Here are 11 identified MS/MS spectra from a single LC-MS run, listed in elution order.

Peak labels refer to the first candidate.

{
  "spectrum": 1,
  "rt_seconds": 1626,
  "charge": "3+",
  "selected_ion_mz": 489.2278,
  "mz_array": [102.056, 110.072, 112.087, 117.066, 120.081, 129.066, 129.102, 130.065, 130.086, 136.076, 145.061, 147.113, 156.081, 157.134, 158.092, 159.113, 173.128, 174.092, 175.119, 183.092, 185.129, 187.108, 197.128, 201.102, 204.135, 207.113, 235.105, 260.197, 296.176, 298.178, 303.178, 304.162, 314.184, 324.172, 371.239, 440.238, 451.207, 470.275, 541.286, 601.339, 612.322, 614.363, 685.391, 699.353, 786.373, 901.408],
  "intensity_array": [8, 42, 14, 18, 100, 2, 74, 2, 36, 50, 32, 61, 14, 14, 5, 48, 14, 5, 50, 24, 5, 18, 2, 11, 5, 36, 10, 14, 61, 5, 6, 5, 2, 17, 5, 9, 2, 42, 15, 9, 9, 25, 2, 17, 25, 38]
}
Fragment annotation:
m/z 175.12: y1
m/z 303.18: y2
m/z 440.24: y3
m/z 541.29: y4
m/z 612.32: y5
m/z 699.35: y6
m/z 786.37: y7
m/z 901.41: y8
m/z 451.21: y8++
m/z 145.06: b2
m/z 158.09: y1-NH3
m/z 117.07: a2
m/z 110.07: Imm-H
m/z 112.09: Imm-R-NH3
m/z 120.08: Imm-F
Proposed peptide: SGSFSVDSSATHQR, near certain

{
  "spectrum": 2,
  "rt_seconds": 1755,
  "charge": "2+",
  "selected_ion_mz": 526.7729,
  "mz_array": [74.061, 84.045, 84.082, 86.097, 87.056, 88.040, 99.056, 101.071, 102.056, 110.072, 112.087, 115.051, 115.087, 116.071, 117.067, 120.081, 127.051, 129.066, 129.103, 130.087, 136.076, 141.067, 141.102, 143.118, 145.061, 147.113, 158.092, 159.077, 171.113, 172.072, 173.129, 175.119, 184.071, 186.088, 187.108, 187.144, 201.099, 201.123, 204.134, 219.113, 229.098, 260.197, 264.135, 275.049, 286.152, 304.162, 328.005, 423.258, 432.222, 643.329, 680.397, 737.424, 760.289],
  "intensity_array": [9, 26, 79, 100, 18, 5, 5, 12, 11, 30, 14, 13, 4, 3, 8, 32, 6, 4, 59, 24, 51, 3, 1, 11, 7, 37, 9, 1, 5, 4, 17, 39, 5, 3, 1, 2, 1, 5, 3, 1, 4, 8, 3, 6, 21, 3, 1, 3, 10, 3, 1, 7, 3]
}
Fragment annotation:
m/z 147.11: y1
m/z 260.20: y2
m/z 423.26: y3
m/z 680.40: y6
m/z 737.42: y7
m/z 115.05: b2
m/z 172.07: b3
m/z 129.10: y1-H2O
m/z 130.09: y1-NH3
m/z 87.06: a2
m/z 84.08: Imm-K-NH3
m/z 86.10: Imm-L/I
m/z 136.08: Imm-Y
Proposed peptide: GGGGSGGSIYIK, near certain

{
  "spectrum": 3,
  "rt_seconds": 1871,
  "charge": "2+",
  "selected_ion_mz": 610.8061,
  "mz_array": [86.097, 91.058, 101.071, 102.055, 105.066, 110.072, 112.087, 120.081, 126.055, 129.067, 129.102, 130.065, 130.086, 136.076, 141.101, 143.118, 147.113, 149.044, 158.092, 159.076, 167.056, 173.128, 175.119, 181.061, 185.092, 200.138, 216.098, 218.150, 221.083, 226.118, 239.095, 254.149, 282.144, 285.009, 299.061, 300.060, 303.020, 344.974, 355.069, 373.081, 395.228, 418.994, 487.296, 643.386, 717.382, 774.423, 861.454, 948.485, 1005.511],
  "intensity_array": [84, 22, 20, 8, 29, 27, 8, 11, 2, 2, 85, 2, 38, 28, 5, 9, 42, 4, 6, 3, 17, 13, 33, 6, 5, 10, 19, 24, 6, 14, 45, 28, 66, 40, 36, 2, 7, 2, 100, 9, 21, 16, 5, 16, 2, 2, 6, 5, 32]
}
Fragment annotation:
m/z 175.12: y1
m/z 487.30: y4
m/z 643.39: y6
m/z 774.42: y7
m/z 861.45: y8
m/z 948.49: y9
m/z 1005.51: y10
m/z 216.10: b2
m/z 158.09: y1-NH3
m/z 101.07: Imm-Q
m/z 112.09: Imm-R-NH3
Proposed peptide: SQGSSMGVVVNR, very likely

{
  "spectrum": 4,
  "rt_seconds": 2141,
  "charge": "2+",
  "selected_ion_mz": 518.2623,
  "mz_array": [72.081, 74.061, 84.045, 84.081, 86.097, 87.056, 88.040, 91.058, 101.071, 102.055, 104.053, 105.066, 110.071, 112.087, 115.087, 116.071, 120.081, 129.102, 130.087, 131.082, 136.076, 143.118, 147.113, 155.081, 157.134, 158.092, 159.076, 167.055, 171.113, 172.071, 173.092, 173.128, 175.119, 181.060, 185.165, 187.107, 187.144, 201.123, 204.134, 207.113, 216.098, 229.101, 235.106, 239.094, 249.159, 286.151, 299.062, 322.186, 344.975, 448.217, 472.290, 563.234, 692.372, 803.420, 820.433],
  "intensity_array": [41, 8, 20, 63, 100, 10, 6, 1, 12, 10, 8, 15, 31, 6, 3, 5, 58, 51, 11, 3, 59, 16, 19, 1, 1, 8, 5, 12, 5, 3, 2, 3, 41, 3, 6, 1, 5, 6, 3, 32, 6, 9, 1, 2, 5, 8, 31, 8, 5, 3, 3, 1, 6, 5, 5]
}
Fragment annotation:
m/z 175.12: y1
m/z 322.19: y2
m/z 692.37: y6
m/z 820.43: y7
m/z 216.10: b2
m/z 158.09: y1-NH3
m/z 84.05: Imm-E-H2O
m/z 86.10: Imm-L/I
m/z 101.07: Imm-Q
m/z 102.06: Imm-E
m/z 112.09: Imm-R-NH3
m/z 120.08: Imm-F
Proposed peptide: SQQGLAEFR, very likely

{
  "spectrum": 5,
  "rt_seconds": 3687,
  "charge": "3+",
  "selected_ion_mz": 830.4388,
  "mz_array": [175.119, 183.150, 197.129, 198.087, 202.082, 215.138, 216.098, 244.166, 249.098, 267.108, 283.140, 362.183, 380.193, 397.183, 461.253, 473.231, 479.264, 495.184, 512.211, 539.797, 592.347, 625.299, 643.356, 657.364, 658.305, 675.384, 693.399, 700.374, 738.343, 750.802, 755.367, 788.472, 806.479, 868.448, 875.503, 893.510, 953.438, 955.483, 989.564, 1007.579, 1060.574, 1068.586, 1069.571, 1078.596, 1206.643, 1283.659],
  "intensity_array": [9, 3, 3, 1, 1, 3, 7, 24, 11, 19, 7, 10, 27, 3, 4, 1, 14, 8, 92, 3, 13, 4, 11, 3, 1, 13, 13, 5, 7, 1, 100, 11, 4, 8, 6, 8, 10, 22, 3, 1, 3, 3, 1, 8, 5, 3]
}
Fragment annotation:
m/z 244.17: y2
m/z 473.23: y4
m/z 755.37: y7
m/z 868.45: y8
m/z 955.48: y9
m/z 1283.66: y12
m/z 267.11: b2
m/z 380.19: b3
m/z 479.26: b4
m/z 592.35: b5
m/z 693.40: b6
m/z 806.48: b7
m/z 893.51: b8
m/z 1078.60: b10
m/z 539.80: b10++
m/z 1206.64: b11
m/z 738.34: y7-NH3
m/z 249.10: b2-H2O
m/z 362.18: b3-H2O
m/z 461.25: b4-H2O
m/z 675.38: b6-H2O
m/z 788.47: b7-H2O
m/z 875.50: b8-H2O
m/z 1060.57: b10-H2O
m/z 197.13: int LT-H2O
m/z 198.09: int QS-H2O
m/z 202.08: int SN
m/z 215.14: int LT
m/z 216.10: int QS
m/z 283.14: int PGQ
m/z 397.18: int PGQN
m/z 512.21: int PGQND
Proposed peptide: EHLVLTLSNAQSQLSIPGQNDPK, near certain

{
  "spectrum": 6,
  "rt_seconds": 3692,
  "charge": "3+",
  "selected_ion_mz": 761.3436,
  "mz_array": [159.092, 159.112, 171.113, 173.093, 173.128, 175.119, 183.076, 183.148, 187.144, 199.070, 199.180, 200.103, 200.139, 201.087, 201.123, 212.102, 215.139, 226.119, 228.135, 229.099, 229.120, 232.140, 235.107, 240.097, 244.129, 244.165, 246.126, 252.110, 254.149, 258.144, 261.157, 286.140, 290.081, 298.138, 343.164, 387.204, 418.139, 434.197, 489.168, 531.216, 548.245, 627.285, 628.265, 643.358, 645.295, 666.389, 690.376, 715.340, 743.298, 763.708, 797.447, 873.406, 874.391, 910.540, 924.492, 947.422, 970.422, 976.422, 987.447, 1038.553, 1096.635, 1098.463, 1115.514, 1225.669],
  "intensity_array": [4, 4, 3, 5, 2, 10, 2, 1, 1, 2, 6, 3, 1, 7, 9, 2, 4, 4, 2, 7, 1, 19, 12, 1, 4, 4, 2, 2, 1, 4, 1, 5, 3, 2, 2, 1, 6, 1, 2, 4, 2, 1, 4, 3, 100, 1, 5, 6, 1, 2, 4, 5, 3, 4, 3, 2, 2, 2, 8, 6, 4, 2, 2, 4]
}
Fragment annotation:
m/z 175.12: y1
m/z 232.14: y2
m/z 434.20: y4
m/z 548.25: y5
m/z 645.30: y6
m/z 873.41: y8
m/z 987.45: y9
m/z 1115.51: y10
m/z 387.20: b3
m/z 715.34: b6
m/z 531.22: y5-NH3
m/z 628.27: y6-NH3
m/z 743.30: y7-NH3
m/z 970.42: y9-NH3
m/z 1098.46: y10-NH3
m/z 627.29: b5-NH3
m/z 947.42: b8-H2O
m/z 199.18: a2
m/z 200.10: int QA
m/z 200.14: int NL-CO
m/z 201.12: int LD-CO
m/z 212.10: int PN
m/z 228.14: int NL
m/z 229.12: int LD
m/z 235.11: int AY
m/z 290.08: int C[Carbamidomethyl]E
m/z 418.14: int C[Carbamidomethyl]EQ
Proposed peptide: ILC[Carbamidomethyl]EQAYSMAQNLDPNSDGR, near certain

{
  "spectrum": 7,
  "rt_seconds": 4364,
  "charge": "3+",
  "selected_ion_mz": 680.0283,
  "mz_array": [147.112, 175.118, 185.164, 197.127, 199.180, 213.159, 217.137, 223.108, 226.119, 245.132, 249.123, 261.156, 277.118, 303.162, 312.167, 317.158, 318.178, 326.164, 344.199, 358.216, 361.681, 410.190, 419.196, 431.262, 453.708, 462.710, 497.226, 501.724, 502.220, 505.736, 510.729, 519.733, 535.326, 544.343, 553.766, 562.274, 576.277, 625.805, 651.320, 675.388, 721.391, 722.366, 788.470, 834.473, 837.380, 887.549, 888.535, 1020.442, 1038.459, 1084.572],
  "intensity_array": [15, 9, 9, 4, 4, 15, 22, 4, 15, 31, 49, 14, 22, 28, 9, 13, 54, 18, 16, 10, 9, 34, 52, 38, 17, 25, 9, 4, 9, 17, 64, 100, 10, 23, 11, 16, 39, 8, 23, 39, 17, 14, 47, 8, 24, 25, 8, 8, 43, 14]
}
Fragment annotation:
m/z 147.11: y1
m/z 261.16: y2
m/z 318.18: y3
m/z 431.26: y4
m/z 544.34: y5
m/z 675.39: y6
m/z 788.47: y7
m/z 887.55: y8
m/z 651.32: b5
m/z 326.16: b5++
m/z 722.37: b6
m/z 361.68: b6++
m/z 837.38: b7
m/z 419.20: b7++
m/z 462.71: b8++
m/z 1038.46: b9
m/z 519.73: b9++
m/z 576.28: b10++
m/z 625.81: b11++
m/z 249.12: b4-NH3++
m/z 317.16: b5-H2O++
m/z 410.19: b7-H2O++
m/z 453.71: b8-H2O++
m/z 1020.44: b9-H2O
m/z 510.73: b9-H2O++
m/z 185.16: int IV-CO
m/z 213.16: int IV
m/z 217.14: int IM-CO
m/z 245.13: int IM
m/z 344.20: int VIM
m/z 358.22: int IML
Proposed peptide: ELRDHADSNIVIMLIGNK, near certain

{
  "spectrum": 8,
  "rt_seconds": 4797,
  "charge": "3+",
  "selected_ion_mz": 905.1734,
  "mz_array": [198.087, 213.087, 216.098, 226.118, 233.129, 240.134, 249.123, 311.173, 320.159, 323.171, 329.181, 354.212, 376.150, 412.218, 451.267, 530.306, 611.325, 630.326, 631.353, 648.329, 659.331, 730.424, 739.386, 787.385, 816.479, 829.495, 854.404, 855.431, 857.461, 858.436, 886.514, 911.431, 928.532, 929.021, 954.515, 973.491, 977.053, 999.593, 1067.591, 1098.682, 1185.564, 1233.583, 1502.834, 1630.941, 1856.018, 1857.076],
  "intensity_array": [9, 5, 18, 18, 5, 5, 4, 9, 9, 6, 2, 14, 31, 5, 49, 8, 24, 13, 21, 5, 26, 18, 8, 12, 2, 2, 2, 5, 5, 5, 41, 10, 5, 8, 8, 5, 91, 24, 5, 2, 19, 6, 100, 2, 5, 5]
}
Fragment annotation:
m/z 530.31: y5
m/z 631.35: y6
m/z 730.42: y7
m/z 829.50: y8
m/z 886.51: y9
m/z 999.59: y10
m/z 1098.68: y11
m/z 1502.83: y15
m/z 1630.94: y16
m/z 1856.02: y18
m/z 928.53: y18++
m/z 977.05: y19++
m/z 216.10: b2
m/z 329.18: b3
m/z 648.33: b6
m/z 198.09: b2-H2O
m/z 311.17: b3-H2O
m/z 412.22: b4-H2O
m/z 630.33: b6-H2O
m/z 226.12: int PQ
m/z 249.12: int TF
m/z 320.16: int TFA
m/z 323.17: int PPQ
m/z 354.21: int PQK
m/z 451.27: int PPQK
Proposed peptide: NTITFALPPQKPGSYVLGVVTGQIGR, near certain

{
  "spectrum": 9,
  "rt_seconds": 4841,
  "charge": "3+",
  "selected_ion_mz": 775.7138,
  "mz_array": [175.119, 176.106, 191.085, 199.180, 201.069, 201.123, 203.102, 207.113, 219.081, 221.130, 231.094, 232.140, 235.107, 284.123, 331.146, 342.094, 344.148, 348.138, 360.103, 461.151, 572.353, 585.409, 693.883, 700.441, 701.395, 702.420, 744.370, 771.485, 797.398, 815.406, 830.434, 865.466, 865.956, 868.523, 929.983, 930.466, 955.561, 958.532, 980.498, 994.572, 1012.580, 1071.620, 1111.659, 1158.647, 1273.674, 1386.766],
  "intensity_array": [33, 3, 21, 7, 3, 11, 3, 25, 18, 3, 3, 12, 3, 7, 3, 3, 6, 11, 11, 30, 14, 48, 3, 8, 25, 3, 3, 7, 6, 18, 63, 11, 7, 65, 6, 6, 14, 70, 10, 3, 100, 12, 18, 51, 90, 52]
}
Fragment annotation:
m/z 175.12: y1
m/z 232.14: y2
m/z 572.35: y5
m/z 701.40: y6
m/z 830.43: y7
m/z 958.53: y8
m/z 1071.62: y9
m/z 1158.65: y10
m/z 1273.67: y11
m/z 1386.77: y12
m/z 693.88: y12++
m/z 929.98: y16++
m/z 980.50: y17++
m/z 219.08: b2
m/z 201.07: b2-H2O
m/z 348.14: b3-H2O
m/z 191.09: a2
m/z 201.12: int SI
m/z 207.11: int SF-CO
m/z 235.11: int SF
m/z 342.09: int EDD-H2O
m/z 344.15: int DDI
m/z 360.10: int EDD
m/z 461.15: int TEDD
Proposed peptide: MSFTEDDIIDSIKEENLIGR, near certain

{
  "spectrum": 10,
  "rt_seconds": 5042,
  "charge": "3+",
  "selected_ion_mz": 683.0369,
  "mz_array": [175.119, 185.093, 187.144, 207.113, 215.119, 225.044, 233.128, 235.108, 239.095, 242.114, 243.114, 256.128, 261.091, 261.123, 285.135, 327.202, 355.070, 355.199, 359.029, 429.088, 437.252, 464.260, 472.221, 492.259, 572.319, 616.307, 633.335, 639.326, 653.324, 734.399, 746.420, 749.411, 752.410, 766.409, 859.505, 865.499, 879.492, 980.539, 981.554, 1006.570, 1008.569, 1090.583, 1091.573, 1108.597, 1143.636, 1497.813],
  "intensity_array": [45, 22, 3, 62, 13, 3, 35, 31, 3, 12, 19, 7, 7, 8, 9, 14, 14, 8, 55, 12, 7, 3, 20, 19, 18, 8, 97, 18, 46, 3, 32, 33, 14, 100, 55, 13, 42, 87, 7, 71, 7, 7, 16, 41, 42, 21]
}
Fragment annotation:
m/z 175.12: y1
m/z 633.34: y5
m/z 746.42: y6
m/z 859.51: y7
m/z 1006.57: y8
m/z 1143.64: y9
m/z 572.32: y9++
m/z 1497.81: y13
m/z 749.41: y13++
m/z 235.11: b2
m/z 879.49: b16++
m/z 616.31: y5-NH3
m/z 207.11: a2
m/z 185.09: int PS
m/z 242.11: int PSG
m/z 285.14: int HF
m/z 355.20: int LPSG
m/z 492.26: int PSGIH
m/z 639.33: int PSGIHF
Proposed peptide: YATTLPSGIHFLIPFVDR, near certain

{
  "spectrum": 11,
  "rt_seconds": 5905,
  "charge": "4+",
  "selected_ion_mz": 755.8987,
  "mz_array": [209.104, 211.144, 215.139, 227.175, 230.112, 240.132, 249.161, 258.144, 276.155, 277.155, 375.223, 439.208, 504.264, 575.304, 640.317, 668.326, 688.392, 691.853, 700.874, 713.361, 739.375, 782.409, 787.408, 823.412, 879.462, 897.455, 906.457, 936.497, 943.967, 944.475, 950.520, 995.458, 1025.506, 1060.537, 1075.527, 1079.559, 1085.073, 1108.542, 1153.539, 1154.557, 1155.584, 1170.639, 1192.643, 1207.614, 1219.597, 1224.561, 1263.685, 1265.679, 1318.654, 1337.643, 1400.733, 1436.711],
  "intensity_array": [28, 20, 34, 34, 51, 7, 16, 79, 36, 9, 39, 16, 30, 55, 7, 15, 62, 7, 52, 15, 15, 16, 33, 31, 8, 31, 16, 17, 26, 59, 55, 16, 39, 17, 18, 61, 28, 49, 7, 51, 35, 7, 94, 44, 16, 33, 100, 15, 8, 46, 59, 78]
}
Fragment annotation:
m/z 276.16: y2
m/z 375.22: y3
m/z 504.26: y4
m/z 575.30: y5
m/z 688.39: y6
m/z 950.52: y8
m/z 1079.56: y9
m/z 1192.64: y10
m/z 1263.69: y11
m/z 1400.73: y12
m/z 700.87: y12++
m/z 1085.07: y20++
m/z 1337.64: b13
m/z 879.46: b17++
m/z 258.14: y2-H2O
m/z 906.46: b18-NH3++
m/z 209.10: int HA
m/z 215.14: int LT
m/z 230.11: int TQ
m/z 439.21: int FGPH
Proposed peptide: ALTQFGPHPVSSDALVHALEYVLAEVEK, very likely

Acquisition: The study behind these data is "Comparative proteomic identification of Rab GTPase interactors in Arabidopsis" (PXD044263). The sample derives from Arabidopsis thaliana. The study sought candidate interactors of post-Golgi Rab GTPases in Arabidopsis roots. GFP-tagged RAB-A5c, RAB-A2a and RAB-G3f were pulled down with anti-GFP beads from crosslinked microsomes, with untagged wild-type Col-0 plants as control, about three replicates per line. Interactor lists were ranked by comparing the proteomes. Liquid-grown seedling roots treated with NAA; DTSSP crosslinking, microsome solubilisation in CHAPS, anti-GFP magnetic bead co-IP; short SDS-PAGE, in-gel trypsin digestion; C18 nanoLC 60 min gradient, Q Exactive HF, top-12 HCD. Sample details: strain: Col-0; material: roots; treatment: naphthyl acetic acid; dose: 5 µM; time: 3 days after treatment (17 days growth); medium: 0.3x Murashige and Skoog, 1% sucrose, liquid; extract: anti-GFP co-immunoprecipitation of crosslinked microsomes. The proteins underwent trypsin digestion.